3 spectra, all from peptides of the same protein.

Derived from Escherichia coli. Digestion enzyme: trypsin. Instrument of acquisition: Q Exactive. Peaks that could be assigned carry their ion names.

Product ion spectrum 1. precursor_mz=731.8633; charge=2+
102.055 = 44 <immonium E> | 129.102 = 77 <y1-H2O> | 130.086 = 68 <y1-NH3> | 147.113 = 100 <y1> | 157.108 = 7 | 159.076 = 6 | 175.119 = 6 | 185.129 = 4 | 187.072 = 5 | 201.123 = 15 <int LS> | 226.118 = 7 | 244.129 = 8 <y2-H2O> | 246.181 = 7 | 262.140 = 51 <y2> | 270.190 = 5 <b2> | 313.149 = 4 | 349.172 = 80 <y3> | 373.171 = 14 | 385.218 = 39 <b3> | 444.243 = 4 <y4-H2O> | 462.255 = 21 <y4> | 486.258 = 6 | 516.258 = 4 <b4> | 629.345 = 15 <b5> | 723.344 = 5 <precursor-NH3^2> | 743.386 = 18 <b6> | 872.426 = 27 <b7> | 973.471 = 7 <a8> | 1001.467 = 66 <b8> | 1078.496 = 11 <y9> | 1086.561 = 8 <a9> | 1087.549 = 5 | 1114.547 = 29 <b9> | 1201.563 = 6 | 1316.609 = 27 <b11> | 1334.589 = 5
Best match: RLDMLNEELSDK
Conf.: very strong, 99%

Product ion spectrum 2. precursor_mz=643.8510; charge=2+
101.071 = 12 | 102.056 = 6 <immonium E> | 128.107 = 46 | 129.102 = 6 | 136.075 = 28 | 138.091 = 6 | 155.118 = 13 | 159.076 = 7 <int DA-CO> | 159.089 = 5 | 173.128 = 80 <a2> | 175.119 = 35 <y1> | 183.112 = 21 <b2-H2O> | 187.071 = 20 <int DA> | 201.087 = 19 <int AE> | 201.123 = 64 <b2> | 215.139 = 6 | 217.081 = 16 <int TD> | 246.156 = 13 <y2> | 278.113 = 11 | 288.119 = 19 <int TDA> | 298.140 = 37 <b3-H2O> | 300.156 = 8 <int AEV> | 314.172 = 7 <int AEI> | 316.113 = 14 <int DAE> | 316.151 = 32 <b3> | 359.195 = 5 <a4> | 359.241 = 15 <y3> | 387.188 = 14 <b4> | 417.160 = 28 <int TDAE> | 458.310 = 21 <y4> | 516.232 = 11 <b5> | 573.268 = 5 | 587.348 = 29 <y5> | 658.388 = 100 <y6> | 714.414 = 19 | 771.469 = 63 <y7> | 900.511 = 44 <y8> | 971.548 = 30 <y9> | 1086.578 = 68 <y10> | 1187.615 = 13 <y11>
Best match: VTDAEIAEVLAR
Conf.: very strong, 99%

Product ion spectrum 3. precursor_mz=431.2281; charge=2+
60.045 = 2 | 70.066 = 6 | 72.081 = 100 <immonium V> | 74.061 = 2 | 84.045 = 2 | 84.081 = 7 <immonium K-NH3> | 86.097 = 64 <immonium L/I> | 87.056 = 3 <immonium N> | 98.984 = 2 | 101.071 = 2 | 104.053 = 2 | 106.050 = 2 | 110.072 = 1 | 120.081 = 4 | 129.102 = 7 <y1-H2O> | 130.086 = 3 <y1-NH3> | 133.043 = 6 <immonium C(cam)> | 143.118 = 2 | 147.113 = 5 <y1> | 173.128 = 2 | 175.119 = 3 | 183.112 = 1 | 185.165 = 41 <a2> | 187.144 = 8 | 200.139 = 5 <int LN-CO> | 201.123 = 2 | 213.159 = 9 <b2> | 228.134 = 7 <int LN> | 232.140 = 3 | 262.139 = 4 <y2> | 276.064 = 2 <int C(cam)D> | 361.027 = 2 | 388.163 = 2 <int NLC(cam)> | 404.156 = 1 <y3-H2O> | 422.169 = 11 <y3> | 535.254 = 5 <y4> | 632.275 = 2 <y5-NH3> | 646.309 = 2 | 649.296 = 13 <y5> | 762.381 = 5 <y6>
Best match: VLNLC(cam)DK
Conf.: very strong, 99%

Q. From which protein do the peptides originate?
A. Chaperone protein ClpB (clpB, P63285).

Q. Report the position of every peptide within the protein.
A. VLNLCDK (90-96), RLDMLNEELSDK (440-451), VTDAEIAEVLAR (531-542).

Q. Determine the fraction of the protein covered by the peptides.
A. 4% coverage, from 31 of 857 residues.